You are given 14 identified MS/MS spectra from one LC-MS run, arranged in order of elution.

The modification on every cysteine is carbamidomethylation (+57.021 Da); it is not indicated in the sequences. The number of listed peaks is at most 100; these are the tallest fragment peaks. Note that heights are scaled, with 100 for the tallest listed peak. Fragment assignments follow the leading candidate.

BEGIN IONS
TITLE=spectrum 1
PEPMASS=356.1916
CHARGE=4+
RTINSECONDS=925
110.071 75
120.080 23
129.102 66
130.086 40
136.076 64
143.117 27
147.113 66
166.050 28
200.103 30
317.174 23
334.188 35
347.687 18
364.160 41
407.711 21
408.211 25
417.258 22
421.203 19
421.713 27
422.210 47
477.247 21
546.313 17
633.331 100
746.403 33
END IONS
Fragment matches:
147.113,y1 +K
417.258,y4 +GRG
633.331,y6 +SE
200.103,b2 +AQ
129.102,y1-H2O
130.086,y1-NH3
364.160,PEH internal
477.247,PEHI internal
110.071,imm. H
Candidate sequences:
- AQPEHIISEGRGK (90%)
PTMs: none | Chemical formula: C60H100N20O20 | Error: -3.5 ppm | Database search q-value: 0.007 | Species: Mus musculus | Residues the ladder does not order: A1-Q2, P3-I7, S8-E9, G10-G12

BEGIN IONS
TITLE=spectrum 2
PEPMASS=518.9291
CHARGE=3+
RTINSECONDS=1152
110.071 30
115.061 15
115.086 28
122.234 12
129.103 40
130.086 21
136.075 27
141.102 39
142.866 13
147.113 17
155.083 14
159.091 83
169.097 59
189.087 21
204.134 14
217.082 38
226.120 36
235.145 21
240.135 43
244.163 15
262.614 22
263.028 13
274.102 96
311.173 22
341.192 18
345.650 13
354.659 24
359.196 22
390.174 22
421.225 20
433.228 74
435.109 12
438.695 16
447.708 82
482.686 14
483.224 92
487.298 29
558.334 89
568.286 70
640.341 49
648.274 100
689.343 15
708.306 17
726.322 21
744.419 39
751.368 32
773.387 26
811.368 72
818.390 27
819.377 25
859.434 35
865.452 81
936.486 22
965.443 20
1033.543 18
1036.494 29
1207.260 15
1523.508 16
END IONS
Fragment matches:
147.113,y1 +K
244.163,y2 +P
487.298,y4 +SR
558.334,y5 +A
744.419,y6 +W
859.434,y7 +D
568.286,b6
811.368,b8 +QD
129.103,y1-H2O
130.086,y1-NH3
235.145,y4-H2O^2+
421.225,b5-H2O
226.120,APG internal
159.091,imm. W
Candidate sequences:
- GRAPGEQDWASRPK (99%)
PTMs: none | Chemical formula: C66H103N23O21 | Error: -2.8 ppm | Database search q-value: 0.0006 | Species: Mus musculus | Residues the ladder does not order: G1-E6, S11-R12
Another precursor seems to contribute: HRDDTTPAAAPAPQGLEHGK [z=4] - y2 204.134, y3 341.192, y6 640.341, y8 865.452, y9 936.486, b9 965.443, y10 1033.543

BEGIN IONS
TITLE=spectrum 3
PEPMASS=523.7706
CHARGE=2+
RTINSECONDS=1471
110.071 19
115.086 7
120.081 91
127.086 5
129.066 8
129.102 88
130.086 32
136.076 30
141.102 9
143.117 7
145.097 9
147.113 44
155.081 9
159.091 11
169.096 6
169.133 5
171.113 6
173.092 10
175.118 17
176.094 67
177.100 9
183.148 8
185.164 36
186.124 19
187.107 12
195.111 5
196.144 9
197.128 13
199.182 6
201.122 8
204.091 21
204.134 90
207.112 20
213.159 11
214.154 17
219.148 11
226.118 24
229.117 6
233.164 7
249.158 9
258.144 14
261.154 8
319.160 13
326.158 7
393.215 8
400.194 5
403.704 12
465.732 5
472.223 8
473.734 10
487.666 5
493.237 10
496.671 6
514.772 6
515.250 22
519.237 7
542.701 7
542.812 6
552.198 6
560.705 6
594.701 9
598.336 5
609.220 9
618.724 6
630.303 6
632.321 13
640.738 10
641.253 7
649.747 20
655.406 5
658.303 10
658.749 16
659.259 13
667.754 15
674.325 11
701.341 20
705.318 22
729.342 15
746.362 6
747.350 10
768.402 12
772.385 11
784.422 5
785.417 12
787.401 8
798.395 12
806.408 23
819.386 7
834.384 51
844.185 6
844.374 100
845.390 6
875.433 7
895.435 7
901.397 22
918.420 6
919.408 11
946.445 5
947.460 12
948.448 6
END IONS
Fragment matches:
147.113,y1 +K
519.237,y5
632.321,y6 +L
747.350,y7 +D
834.384,y8 +S
947.460,y9 +L
213.159,b2 +VL
129.102,y1-H2O
130.086,y1-NH3
258.144,y2-H2O
729.342,y7-H2O
185.164,a2
514.772,p-H2O^2+
515.250,p-NH3^2+
Candidate sequences:
- VLSDLGEGEK (99%)
PTMs: none | Chemical formula: C44H75N11O18 | Error: -2.4 ppm | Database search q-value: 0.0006 | Residues the ladder does not order: G6-E9

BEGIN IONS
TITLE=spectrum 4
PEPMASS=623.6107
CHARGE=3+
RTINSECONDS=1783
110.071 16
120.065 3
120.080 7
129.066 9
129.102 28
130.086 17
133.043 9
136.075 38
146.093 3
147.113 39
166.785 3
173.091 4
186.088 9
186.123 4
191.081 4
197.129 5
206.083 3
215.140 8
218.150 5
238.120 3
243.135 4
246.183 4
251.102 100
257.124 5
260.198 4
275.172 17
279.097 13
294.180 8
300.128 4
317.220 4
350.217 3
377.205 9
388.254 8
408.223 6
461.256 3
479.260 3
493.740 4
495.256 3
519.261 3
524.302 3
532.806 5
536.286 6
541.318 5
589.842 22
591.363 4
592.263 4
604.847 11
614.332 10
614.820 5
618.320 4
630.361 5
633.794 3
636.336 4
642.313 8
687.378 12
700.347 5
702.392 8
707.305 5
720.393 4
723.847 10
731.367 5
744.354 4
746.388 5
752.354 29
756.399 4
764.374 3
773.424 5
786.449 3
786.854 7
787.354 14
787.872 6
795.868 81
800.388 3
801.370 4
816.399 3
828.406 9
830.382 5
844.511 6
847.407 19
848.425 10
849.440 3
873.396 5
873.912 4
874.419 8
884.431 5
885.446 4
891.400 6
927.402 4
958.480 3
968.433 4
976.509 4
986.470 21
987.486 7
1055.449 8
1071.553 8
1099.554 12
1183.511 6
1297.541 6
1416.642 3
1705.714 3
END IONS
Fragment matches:
147.113,y1 +K
294.180,y2 +F
408.223,y3 +N
536.286,y4 +Q
884.431,y7 +GYQ
642.313,y10^2+ +QRD
723.847,y11^2+ +Y
752.354,y12^2+ +G
795.868,y13^2+ +S
279.097,b2 +DY
129.102,y1-H2O
130.086,y1-NH3
519.261,y4-NH3
633.794,y10-NH3^2+
786.854,y13-H2O^2+
787.354,y13-NH3^2+
1705.714,b14-NH3
251.102,a2
257.124,QQ internal
120.080,imm. F
136.075,imm. Y
Candidate sequences:
- DYSGYQRDGYQQNFK (99%)
PTMs: none | Chemical formula: C82H113N23O28 | Error: -1.2 ppm | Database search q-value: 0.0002 | Residues the ladder does not order: D1-Y2, Q6-D8, G9-Q11

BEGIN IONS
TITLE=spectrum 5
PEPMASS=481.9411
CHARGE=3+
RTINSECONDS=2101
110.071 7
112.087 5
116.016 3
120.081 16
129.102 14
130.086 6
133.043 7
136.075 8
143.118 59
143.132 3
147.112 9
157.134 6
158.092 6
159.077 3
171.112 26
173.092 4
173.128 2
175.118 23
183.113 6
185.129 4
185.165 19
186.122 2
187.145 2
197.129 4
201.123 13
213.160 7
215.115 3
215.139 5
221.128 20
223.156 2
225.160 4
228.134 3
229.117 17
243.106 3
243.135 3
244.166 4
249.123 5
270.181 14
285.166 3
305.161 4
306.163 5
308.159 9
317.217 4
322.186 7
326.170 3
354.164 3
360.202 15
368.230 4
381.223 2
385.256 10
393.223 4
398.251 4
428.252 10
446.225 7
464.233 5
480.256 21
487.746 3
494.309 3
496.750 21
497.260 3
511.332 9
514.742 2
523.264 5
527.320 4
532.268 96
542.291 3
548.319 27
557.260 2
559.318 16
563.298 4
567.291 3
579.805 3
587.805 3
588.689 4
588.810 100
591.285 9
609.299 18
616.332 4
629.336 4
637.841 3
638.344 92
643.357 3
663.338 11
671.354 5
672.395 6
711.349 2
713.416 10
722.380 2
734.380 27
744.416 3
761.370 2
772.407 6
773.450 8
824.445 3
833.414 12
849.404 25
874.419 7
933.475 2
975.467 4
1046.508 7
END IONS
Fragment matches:
147.112,y1 +K
317.217,y3 +GL
559.318,y5 +NQ
672.395,y6 +L
773.450,y7 +T
933.475,y8 +C
285.166,b2 +QR
398.251,b3 +I
511.332,b4 +L
671.354,b5 +C
772.407,b6 +T
129.102,y1-H2O
130.086,y1-NH3
428.252,y4-NH3
542.291,y5-NH3
381.223,b3-NH3
494.309,b4-NH3
744.416,a6
112.087,imm. R-NH3
133.043,imm. C(cam)
Candidate sequences:
- QRILCTLNQGLK (90%)
PTMs: only the fixed ones | Chemical formula: C61H110N20O18S | Error: -0.9 ppm | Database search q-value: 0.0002 | Species: Mus musculus | Residues the ladder does not order: Q1-R2, N8-Q9, G10-L11
Another precursor seems to contribute: LDADYPLR [z=2] - y1 175.118, b2 229.117, y3 385.256, y4 548.319, y6 734.380, y7 849.404

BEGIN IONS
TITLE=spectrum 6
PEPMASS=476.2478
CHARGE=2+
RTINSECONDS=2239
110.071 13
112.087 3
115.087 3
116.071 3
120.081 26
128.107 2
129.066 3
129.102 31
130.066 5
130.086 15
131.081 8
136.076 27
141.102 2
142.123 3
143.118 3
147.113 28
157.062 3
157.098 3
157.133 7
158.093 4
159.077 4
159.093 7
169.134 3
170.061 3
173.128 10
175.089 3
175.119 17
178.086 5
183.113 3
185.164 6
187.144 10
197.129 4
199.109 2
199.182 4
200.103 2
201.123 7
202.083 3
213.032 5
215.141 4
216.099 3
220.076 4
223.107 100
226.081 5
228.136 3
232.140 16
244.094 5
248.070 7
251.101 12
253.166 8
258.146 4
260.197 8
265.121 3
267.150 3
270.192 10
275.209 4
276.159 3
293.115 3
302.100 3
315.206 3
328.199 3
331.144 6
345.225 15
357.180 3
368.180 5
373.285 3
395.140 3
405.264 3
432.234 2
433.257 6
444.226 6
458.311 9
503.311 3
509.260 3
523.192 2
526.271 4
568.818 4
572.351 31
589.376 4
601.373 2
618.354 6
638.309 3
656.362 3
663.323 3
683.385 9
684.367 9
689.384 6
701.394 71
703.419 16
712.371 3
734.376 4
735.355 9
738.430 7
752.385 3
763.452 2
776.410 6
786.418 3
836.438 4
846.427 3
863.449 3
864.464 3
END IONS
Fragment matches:
175.119,y1 +R
232.140,y2 +G
345.225,y3 +L
458.311,y4 +L
572.351,y5 +N
701.394,y6 +E
864.464,y7 +Y
251.101,b2 +SY
158.093,y1-NH3
328.199,y3-NH3
683.385,y6-H2O
684.367,y6-NH3
223.107,a2
216.099,EN-CO internal
226.081,EN-H2O internal
228.136,NL internal
244.094,EN internal
265.121,YE-CO internal
293.115,YE internal
357.180,ENL internal
112.087,imm. R-NH3
136.076,imm. Y
Candidate sequences:
- SYENLLGR (99%)
PTMs: none | Chemical formula: C41H66N12O14 | Error: -1.2 ppm | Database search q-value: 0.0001 | Residues the ladder does not order: none

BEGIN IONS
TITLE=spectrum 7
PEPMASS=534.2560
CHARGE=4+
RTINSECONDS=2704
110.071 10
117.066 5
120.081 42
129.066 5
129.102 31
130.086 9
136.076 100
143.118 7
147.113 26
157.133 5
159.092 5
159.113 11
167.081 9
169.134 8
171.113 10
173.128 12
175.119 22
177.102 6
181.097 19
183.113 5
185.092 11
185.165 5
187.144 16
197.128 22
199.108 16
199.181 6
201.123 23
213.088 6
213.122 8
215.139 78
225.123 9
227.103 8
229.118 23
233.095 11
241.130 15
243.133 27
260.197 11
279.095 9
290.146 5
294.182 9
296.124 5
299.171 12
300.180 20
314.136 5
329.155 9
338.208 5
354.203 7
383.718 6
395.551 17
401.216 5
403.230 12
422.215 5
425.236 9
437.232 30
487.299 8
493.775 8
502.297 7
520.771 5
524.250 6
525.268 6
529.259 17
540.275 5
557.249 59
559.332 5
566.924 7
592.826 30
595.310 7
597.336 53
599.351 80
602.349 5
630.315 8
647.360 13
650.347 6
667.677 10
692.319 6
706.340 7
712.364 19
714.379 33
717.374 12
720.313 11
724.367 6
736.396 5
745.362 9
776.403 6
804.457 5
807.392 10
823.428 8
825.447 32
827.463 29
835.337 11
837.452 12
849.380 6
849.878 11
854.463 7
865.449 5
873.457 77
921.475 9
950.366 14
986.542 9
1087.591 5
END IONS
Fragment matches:
147.113,y1 +K
647.360,y5
776.403,y6 +E
873.457,y7 +P
437.232,y7^2+
986.542,y8 +L
493.775,y8^2+
1087.591,y9 +T
592.826,y10^2+ +P
395.551,y10^3+
329.155,b3 +DRG
557.249,b5 +PM
720.313,b6 +Y
835.337,b7 +D
950.366,b8 +D
129.102,y1-H2O
130.086,y1-NH3
529.259,a5
692.319,a6
296.124,DPT-H2O internal
314.136,DPT internal
595.310,PTLPEG internal
136.076,imm. Y
159.092,imm. W
Candidate sequences:
- DRGPMYDDPTLPEGWTRK (99%)
PTMs: none | Chemical formula: C93H140N26O30S | Error: -0.0 ppm | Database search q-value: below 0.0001 | Residues the ladder does not order: D1-G3, P4-M5, G14-R17

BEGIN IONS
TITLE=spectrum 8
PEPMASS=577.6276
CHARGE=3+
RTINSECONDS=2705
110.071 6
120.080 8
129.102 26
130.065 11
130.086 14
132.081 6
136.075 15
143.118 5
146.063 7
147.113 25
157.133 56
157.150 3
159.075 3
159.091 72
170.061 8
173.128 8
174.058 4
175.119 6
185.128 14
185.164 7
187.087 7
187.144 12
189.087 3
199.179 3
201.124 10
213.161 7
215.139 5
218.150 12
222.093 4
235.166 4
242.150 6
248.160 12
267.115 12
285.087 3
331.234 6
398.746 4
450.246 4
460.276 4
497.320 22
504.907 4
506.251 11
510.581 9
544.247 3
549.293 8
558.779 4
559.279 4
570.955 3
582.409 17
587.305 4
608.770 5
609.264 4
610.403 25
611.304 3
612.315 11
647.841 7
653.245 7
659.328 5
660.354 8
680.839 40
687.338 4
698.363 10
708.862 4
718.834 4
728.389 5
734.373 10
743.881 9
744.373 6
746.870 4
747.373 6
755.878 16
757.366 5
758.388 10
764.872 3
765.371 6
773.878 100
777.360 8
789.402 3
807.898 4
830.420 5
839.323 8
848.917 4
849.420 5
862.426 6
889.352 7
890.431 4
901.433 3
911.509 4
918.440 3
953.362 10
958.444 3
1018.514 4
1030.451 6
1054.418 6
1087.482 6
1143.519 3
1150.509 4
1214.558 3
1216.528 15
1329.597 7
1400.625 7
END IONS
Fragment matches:
147.113,y1 +K
218.150,y2 +A
331.234,y3 +L
460.276,y4 +E
660.354,y6 +AE
789.402,y7 +E
918.440,y8 +E
680.839,y12^2+
773.878,y13^2+ +W
830.420,y14^2+ +L
185.128,b2 +AL
757.366,b13^2+
129.102,y1-H2O
130.086,y1-NH3
201.124,y2-NH3
764.872,y13-H2O^2+
765.371,y13-NH3^2+
157.133,a2
159.091,imm. W
Candidate sequences:
- ALWGRTQEEAEELAK (99%)
PTMs: none | Chemical formula: C75H119N21O26 | Error: -1.5 ppm | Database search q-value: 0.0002 | Residues the ladder does not order: G4-Q7, A10-E11

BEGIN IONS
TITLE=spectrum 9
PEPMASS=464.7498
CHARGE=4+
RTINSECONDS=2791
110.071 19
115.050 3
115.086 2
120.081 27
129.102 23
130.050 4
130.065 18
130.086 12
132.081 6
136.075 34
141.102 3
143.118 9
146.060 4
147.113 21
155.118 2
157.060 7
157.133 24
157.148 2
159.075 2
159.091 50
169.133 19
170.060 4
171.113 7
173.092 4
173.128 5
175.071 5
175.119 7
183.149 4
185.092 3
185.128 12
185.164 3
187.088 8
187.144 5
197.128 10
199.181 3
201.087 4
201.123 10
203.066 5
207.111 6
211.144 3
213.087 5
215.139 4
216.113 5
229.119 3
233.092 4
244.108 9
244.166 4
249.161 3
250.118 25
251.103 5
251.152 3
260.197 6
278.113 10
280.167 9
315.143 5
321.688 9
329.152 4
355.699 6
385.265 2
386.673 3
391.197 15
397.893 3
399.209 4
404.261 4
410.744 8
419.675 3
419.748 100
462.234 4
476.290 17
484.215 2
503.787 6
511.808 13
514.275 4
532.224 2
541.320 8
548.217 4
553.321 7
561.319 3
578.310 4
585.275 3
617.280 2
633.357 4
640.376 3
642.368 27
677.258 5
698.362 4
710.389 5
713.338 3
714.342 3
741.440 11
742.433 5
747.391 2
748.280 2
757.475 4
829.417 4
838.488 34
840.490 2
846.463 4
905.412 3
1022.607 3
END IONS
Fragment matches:
147.113,y1 +K
404.261,y3 +TR
541.320,y4 +H
642.368,y5 +T
321.688,y5^2+
741.440,y6 +V
838.488,y7 +P
419.748,y7^2+
280.167,y7^3+
476.290,y8^2+ +L
1022.607,y9 +A
511.808,y9^2+
633.357,y11^2+ +GW
278.113,b2 +NY
391.197,b3 +L
462.234,b4 +A
905.412,b8
129.102,y1-H2O
130.086,y1-NH3
410.744,y7-H2O^2+
250.118,a2
157.133,LA-CO internal
169.133,PV-CO internal
173.092,AE-CO internal
173.128,VT-CO internal
183.149,LP-CO internal
185.128,LA internal
197.128,PV internal
201.087,AE internal
201.123,VT internal
211.144,LP internal
216.113,GW-CO internal
244.108,GW internal
315.143,GWA internal
110.071,imm. H
136.075,imm. Y
159.091,imm. W
Candidate sequences:
- NYLAEGWALPVTHTRK (99%)
PTMs: none | Chemical formula: C85H130N24O23 | Error: -2.1 ppm | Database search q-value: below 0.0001 | Species: Mus musculus | Residues the ladder does not order: N1-Y2, G6-W7, T14-R15

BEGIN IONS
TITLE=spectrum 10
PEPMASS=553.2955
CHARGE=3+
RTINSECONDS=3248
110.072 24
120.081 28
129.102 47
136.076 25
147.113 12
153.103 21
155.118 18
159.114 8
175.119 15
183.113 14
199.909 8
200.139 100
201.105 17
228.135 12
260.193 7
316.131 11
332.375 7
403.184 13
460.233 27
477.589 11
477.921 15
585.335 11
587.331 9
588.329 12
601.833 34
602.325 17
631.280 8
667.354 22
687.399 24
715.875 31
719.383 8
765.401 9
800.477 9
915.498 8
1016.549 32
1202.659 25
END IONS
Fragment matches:
175.119,y1 +R
460.233,y4 +PGM
588.329,y5 +K
687.399,y6 +V
800.477,y7 +I
915.498,y8 +D
1016.549,y9 +T
1202.659,y11 +SV
601.833,y11^2+
667.354,y12^2+ +M
715.875,y13^2+ +P
477.589,y13^3+
228.135,b2 +NL
200.139,a2
316.131,PMS internal
403.184,SVTD internal
631.280,PMSVTD internal
477.921,y13^3+ 13C
Candidate sequences:
- NLPMSVTDIVKPGMR (99%)
PTMs: none | Chemical formula: C71H124N20O21S2 | Error: -2.7 ppm | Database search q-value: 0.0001 | Species: Mus musculus | Residues the ladder does not order: N1-L2, S5-V6, P12-M14

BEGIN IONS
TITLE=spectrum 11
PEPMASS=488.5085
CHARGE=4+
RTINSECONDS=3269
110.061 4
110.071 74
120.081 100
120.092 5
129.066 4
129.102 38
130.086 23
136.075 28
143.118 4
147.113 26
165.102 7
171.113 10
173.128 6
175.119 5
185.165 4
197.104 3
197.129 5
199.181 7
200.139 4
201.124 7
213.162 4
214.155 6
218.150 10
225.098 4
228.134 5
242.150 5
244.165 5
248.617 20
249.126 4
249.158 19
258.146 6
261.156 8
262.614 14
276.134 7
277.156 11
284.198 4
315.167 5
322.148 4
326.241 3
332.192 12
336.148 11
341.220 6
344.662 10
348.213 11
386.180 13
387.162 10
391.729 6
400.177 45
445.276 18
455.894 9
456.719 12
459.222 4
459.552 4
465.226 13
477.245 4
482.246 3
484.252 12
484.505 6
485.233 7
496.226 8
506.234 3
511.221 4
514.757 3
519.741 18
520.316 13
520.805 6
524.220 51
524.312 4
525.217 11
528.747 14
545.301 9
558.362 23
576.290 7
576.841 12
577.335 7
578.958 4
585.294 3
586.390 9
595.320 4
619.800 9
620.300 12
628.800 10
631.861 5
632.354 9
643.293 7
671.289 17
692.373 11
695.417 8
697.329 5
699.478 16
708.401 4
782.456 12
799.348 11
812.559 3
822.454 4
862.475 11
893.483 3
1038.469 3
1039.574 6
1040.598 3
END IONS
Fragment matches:
147.113,y1 +K
218.150,y2 +A
332.192,y3 +N
445.276,y4 +L
558.362,y5 +L
695.417,y6 +H
348.213,y6^2+
782.456,y7 +S
391.729,y7^2+
576.841,y11^2+
387.162,b3 +DRD
524.220,b4 +H
262.614,b4^2+
671.289,b5 +F
336.148,b5^2+
799.348,b6 +Q
400.177,b6^2+
456.719,b7^2+ +L
485.233,b8^2+ +G
528.747,b9^2+ +S
585.294,b10^2+ +L
628.800,b11^2+ +S
697.329,b12^2+ +H
465.226,b12^3+
129.102,y1-H2O
130.086,y1-NH3
200.139,y2-H2O
201.124,y2-NH3
315.167,y3-NH3
631.861,y12-H2O^2+
632.354,y12-NH3^2+
1038.469,b9-H2O
519.741,b9-H2O^2+
619.800,b11-H2O^2+
496.226,a4
643.293,a5
484.252,p-NH3^4+
143.118,LG-CO internal
171.113,LG internal
197.104,SH-CO internal
214.155,QL-CO internal
225.098,SH internal
228.134,LN internal
242.150,QL internal
258.146,LGS internal
276.134,FQ internal
341.220,LLN internal
110.071,imm. H
120.081,imm. F
484.505,p-NH3^4+ 13C
620.300,b11-H2O^2+ 13C
Candidate sequences:
- DRDHFQLGSLSHLLNAK (99%)
PTMs: none | Chemical formula: C85H135N27O26 | Error: -1.2 ppm | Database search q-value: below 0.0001 | Residues the ladder does not order: D1-D3

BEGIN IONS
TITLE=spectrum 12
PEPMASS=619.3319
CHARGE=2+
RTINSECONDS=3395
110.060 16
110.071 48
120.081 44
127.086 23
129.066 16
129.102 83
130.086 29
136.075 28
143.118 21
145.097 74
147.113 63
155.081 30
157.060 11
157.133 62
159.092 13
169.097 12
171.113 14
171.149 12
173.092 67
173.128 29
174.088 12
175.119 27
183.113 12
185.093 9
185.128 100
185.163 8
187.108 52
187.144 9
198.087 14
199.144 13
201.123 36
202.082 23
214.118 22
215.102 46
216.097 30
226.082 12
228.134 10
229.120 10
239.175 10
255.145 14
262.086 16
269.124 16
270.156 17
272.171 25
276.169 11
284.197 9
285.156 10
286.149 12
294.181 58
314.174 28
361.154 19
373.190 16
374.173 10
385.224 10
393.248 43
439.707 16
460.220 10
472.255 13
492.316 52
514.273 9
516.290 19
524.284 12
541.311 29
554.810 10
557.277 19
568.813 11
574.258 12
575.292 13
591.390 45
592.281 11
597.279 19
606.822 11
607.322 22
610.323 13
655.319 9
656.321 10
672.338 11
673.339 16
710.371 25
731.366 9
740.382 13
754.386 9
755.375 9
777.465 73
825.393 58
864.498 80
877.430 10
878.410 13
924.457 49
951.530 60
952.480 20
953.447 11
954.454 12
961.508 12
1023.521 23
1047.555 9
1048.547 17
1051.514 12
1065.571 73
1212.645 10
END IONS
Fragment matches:
147.113,y1 +K
294.181,y2 +F
393.248,y3 +V
492.316,y4 +V
591.390,y5 +V
777.465,y6 +W
864.498,y7 +S
951.530,y8 +S
1065.571,y9 +N
173.092,b2 +AT
129.102,y1-H2O
130.086,y1-NH3
276.169,y2-H2O
1047.555,y9-H2O
1048.547,y9-NH3
524.284,y9-H2O^2+
155.081,b2-H2O
269.124,b3-H2O
145.097,a2
610.323,p-H2O^2+
373.190,SWV internal
385.224,WVV internal
460.220,SSWV internal
472.255,SWVV internal
120.081,imm. F
159.092,imm. W
Candidate sequences:
- ATNSSWVVVFK (99%)
PTMs: none | Chemical formula: C58H88N14O16 | Error: -0.8 ppm | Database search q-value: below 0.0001 | Residues the ladder does not order: A1-T2

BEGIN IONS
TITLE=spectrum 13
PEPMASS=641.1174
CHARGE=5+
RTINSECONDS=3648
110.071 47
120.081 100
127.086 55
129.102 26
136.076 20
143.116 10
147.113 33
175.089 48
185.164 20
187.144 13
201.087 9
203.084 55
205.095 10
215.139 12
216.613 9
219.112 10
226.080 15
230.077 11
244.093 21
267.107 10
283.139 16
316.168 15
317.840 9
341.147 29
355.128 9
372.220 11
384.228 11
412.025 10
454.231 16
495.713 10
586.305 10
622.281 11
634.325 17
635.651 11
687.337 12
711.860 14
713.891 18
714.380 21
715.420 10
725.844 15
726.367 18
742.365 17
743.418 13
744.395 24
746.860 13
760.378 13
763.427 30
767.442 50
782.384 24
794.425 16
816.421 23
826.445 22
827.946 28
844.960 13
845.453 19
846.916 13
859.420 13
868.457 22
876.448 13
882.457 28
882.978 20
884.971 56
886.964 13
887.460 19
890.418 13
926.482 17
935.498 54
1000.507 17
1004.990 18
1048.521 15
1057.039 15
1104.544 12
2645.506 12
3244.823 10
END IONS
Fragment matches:
147.113,y1 +K
767.442,y7
384.228,y7^2+
713.891,y12^2+
763.427,y13^2+ +V
827.946,y14^2+ +E
884.971,y15^2+ +N
935.498,y16^2+ +T
1057.039,y18^2+ +NE
1000.507,y27^3+
203.084,b2 +AM
316.168,b3 +L
742.365,b8
129.102,y1-H2O
215.139,y4-NH3^2+
876.448,y15-NH3^2+
926.482,y16-H2O^2+
1048.521,y18-NH3^2+
175.089,a2
201.087,AE internal
219.112,FA internal
226.080,EN-H2O internal
244.093,EN internal
283.139,PGQ internal
110.071,imm. H
120.081,imm. F
Candidate sequences:
- AMLSGPGQFAENETNEVNFREIPSHVLSK (90%)
PTMs: none | Chemical formula: C139H217N39O46S | Error: -1.7 ppm | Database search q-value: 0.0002 | Residues the ladder does not order: A1-M2, S4-Q8, F9-E11, N12-E13, N18-I22, P23-S28

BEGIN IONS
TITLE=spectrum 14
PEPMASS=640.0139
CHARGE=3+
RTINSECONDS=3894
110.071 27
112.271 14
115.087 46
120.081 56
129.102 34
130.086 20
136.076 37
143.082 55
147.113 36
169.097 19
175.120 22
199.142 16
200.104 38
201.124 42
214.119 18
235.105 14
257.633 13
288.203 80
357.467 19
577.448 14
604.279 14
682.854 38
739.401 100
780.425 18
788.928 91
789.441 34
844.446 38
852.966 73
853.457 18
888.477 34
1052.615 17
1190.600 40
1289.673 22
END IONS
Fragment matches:
175.120,y1 +R
288.203,y2 +L
682.854,y10^2+
739.401,y11^2+ +L
788.928,y12^2+ +V
852.966,y13^2+ +Q
888.477,y14^2+ +A
143.082,b2 +AA
214.119,b3 +A
780.425,y12-NH3^2+
844.446,y13-NH3^2+
115.087,a2
200.104,AQ internal
136.076,imm. Y
Candidate sequences:
- AAAQVLNTLWQYRDLR (90%)
PTMs: none | Chemical formula: C86H136N26O24 | Error: -1.2 ppm | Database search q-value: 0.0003 | Residues the ladder does not order: N7-D14

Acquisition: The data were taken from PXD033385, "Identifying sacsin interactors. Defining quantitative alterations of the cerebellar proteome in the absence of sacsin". Species listed for the study: Homo sapiens and Mus musculus. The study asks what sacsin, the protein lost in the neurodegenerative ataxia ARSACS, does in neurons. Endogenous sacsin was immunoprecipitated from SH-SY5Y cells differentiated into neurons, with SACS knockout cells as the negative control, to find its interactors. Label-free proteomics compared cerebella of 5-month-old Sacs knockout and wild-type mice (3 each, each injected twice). Digestion: trypsin. Peptide fragmentation: HCD.